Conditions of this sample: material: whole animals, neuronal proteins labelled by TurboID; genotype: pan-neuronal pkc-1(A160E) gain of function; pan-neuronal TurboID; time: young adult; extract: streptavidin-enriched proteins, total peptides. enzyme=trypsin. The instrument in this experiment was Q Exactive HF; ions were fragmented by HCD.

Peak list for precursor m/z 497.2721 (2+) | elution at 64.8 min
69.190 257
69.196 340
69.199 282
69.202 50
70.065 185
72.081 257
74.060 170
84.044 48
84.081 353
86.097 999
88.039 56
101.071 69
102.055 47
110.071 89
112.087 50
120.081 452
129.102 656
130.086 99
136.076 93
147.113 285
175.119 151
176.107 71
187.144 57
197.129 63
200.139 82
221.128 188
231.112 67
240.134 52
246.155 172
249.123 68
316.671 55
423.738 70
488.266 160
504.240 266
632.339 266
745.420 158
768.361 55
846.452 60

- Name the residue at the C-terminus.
  It is arginine (R).

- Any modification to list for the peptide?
  Nope.

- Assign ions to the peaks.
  {"y1 +R": 175.119, "y2 +A": 246.155, "y4 +EE": 504.240, "y5 +K": 632.339, "y5 2+": 316.671, "y6 +I": 745.420, "y7 2+ +T": 423.738, "b2 +FT": 249.123, "b2-H2O": 231.112, "a2": 221.128, "precursor-H2O 2+": 488.266, "immonium T": 74.060, "immonium E-H2O": 84.044, "immonium K-NH3": 84.081, "immonium L/I": 86.097, "immonium E": 102.055, "immonium R-NH3": 112.087, "immonium F": 120.081}

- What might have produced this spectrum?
    FTIKEEAR - 99%

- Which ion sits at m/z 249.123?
  m/z 249.123 is assigned as b2, that is, the first 2 residues (FT), charge 1+.

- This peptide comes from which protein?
  Eukaryotic translation initiation factor 2 subunit 1 (eif-2alpha, Q9BKU3), residues 265 to 272.